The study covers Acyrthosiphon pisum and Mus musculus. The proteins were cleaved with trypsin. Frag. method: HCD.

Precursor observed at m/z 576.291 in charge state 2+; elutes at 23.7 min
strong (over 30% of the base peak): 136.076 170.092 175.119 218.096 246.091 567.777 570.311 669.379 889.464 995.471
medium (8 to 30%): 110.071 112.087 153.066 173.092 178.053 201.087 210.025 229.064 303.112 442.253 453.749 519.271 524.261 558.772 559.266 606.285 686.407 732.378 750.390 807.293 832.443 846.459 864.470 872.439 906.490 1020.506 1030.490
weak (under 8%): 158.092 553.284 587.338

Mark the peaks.
889.464 [y(7)-17], 175.119 [y(1)], 246.091 [b(2)], 669.379 [y(5)-17], 570.311 [y(4)-17], 218.096 [a(2)], 567.777 [parent-17(2+)], 136.076 [Imm-Y], 303.112 [b(3)], 832.443 [y(6)-17], 906.490 [y(7)], 519.271 [y(8)(2+)], 112.087 [Imm-R-17], 442.253 [y(3)-17], 453.749 [y(7)(2+)], 1020.506 [y(8)-17], 229.064 [b(2)-17], 686.407 [y(5)], 587.338 [y(4)], 158.092 [y(1)-17]

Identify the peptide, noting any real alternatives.
NMGYVQQRR
How sure: very high

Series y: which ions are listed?
y1, y4, y5, y7 and y8.

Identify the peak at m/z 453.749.
The peak at m/z 453.749 is assigned to y(7)(2+), which represents the last 7 residues (GYVQQRR), charge 2+.

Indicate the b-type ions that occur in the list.
b2 and b3.